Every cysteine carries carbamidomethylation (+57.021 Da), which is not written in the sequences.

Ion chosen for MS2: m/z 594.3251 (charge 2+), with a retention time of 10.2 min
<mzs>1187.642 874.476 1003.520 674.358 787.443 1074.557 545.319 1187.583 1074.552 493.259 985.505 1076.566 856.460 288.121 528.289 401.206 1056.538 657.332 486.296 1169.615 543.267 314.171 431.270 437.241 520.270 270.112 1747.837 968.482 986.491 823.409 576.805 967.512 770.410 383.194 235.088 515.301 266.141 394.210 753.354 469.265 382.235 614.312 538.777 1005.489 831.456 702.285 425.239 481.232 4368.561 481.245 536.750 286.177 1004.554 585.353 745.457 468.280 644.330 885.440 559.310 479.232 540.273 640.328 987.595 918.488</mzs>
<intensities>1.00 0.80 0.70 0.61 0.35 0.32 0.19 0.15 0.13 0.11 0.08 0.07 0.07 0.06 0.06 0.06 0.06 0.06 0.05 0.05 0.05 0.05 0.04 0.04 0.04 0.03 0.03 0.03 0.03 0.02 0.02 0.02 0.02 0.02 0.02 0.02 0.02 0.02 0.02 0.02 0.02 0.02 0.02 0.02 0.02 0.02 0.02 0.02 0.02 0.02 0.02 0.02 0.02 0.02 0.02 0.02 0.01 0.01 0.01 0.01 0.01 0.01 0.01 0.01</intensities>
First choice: LAESLENQKR
How sure: medium, 65%
Close rivals: LAESIENQKR [very low, 35%]
Ions assigned (top candidate):
mz,ion
431.270,y(3) +QKR
545.319,y(4) +N
674.358,y(5) +E
787.443,y(6) +L
874.476,y(7) +S
1003.520,y(8) +E
1074.552,y(9) +A
314.171,b(3) +LAE
401.206,b(4) +S
885.440,b(8)
528.289,y(4)-NH3
657.332,y(5)-NH3
770.410,y(6)-NH3
856.460,y(7)-H2O
985.505,y(8)-H2O
986.491,y(8)-NH3
493.259,y(8)-H2O^2
1056.538,y(9)-H2O
383.194,b(4)-H2O
286.177,a(3)
1187.642,prec
288.121,AES internal

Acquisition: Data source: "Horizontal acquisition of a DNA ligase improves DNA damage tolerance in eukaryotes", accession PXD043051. The specimen is from Adineta vaga. Experimental condition: material: whole animal soluble protein extract. The enzyme used for digestion was trypsin. Measurements were performed with timsTOF Pro as the instrument.